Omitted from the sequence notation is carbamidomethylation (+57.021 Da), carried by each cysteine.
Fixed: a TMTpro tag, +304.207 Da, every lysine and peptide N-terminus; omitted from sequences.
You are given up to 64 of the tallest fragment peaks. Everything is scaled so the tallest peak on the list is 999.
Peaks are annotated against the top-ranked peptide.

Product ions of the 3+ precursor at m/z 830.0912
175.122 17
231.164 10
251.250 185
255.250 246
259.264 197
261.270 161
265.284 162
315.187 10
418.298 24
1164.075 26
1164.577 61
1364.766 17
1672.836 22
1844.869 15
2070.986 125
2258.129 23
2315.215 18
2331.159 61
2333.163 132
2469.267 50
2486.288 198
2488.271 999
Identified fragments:
175.122: y1
418.298: b1
1672.836: y15
1844.869: y17
2070.986: y19
2488.271: precursor
Sequence: IPEGDKDTGGTSSTSGSGAR 60%
Neutral mass: 2487.252 Da

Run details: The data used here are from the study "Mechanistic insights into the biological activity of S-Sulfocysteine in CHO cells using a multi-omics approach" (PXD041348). The sample under study is from Cricetulus griseus. Conditions of this sample: run type: fraction series; strain: CHO-K1 GS; material: cells; extract: tryptic peptides, high pH reversed-phase fraction; fraction: fraction 2. Proteins were subjected to digestion with trypsin. Spectra were acquired on timsTOF Pro.